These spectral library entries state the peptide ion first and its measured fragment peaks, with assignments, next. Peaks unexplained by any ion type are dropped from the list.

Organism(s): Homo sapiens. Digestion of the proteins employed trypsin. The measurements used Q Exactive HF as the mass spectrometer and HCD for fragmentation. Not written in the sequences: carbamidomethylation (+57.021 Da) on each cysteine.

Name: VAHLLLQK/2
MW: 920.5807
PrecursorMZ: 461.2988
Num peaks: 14
129.102 100 y(1)-H2O
130.086 41 y(1)-NH3
143.118 25 a(2)
147.113 55 y(1)
258.145 24 y(2)-NH3
308.172 39 b(3)
376.245 66 y(6)^2
388.255 16 y(3)
411.763 26 y(7)^2
421.255 21 b(4)
501.340 22 y(4)
534.340 28 b(5)
614.423 31 y(5)
751.482 20 y(6)
Est. probability: 0.99

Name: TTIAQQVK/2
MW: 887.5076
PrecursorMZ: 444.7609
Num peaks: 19
129.102 34 y(1)-H2O
130.086 83 y(1)-NH3
147.113 22 y(1)
175.108 60 a(2)
185.092 23 b(2)-H2O
203.103 41 b(2)
298.176 10 b(3)-H2O
313.187 8 internal-IAQ
328.162 26 internal-AQQ
356.229 10 y(3)-H2O
357.213 12 y(3)-NH3
374.239 12 y(3)
427.230 8 internal-AQQV
441.245 12 internal-IAQQ
485.271 13 y(4)-NH3
502.298 13 y(4)
573.335 100 y(5)
686.419 76 y(6)
787.468 9 y(7)
Est. probability: 0.99

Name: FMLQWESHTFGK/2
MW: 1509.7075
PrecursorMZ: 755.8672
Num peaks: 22
120.081 40 immonium F
129.102 27 y(1)-H2O
130.086 14 y(1)-NH3
147.113 20 y(1)
159.092 11 immonium W
204.134 22 y(2)
242.150 26 internal-LQ
251.121 100 a(2)
279.116 91 b(2)
351.203 16 y(3)
392.199 13 b(3)
452.251 19 y(4)
551.259 14 y(9)-H2O^2
551.754 17 y(9)-NH3^2
589.308 13 y(5)
616.807 10 y(10)^2
676.341 29 y(6)
805.384 31 y(7)
991.463 57 y(8)
1102.501 19 y(9)-NH3
1119.522 14 y(9)
1232.607 19 y(10)
Est. probability: 0.90